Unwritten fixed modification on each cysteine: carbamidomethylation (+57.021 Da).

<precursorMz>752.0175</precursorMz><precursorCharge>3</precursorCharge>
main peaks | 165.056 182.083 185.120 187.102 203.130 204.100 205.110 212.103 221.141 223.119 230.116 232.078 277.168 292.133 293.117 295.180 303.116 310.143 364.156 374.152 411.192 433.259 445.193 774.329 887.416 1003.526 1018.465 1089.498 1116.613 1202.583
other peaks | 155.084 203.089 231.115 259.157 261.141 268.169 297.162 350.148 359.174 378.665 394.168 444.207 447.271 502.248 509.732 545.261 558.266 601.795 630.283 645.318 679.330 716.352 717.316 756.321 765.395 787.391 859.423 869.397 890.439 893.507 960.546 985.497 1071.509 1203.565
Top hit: ACAAAGQSGLMALYEAMFTQY (prob. 99%)
Formula: C98H148N24O31S3 | Precursor error: +17.8 ppm | Matched intensity: 37% | Backbone bonds with an ion: 13 of 20 | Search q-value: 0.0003 | Source protein: Delta-1-pyrroline-5-carboxylate synthase (ALDH18A1, P54886) | Location: 160-180 | Precursor neutral mass: 2253.031 Da | Termini: one end was not made by the enzyme
Annotation: [(293.117, "y(2)-NH3"), (887.416, "b(10)"), (182.083, "y(1)"), (303.116, "b(3)"), (292.133, "y(2)-H2O"), (1089.498, "b(12)"), (774.329, "b(9)"), (364.156, "internal YEA"), (232.078, "b(2)"), (374.152, "b(4)"), (310.143, "y(2)"), (445.193, "b(5)"), (1018.465, "b(11)"), (1202.583, "b(13)"), (411.192, "y(3)"), (394.168, "y(3)-NH3"), (756.321, "b(9)-H2O"), (869.397, "b(10)-H2O"), (558.266, "y(4)"), (859.423, "a(10)")]

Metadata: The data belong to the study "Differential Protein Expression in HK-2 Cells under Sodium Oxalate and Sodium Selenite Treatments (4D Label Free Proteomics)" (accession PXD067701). Species of origin: Homo sapiens. Enzymatic digestion was performed using trypsin. Peptides were fragmented with HCD and the spectra were recorded on Q Exactive.